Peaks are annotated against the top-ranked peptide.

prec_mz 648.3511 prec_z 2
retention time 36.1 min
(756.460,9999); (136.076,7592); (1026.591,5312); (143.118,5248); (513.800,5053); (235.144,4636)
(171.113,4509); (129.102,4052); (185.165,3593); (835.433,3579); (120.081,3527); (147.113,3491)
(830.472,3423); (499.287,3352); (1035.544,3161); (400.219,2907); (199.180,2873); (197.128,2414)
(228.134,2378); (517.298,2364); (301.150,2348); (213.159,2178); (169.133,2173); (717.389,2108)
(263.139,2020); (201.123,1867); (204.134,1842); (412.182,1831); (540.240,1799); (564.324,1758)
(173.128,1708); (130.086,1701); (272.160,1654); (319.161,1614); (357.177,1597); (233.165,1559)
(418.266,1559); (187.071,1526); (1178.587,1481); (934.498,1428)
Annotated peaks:
  129.102 y1-H2O
  130.086 y1-NH3
  147.113 y1
  412.182 b4
  418.266 y4
  540.240 b5
  756.460 y7
Best candidate: [Gln->pyro-Glu]-QSVNQPLQTGIK
How sure: 90%
Also possible: none found
PTMs: cyclisation to pyroglutamate on the N-terminus
Molecular formula: C56H94N16O19

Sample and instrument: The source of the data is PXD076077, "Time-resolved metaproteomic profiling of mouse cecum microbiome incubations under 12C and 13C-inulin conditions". The protease used was trypsin. The peptide ions were fragmented by HCD; the mass spectrometer was Orbitrap Fusion.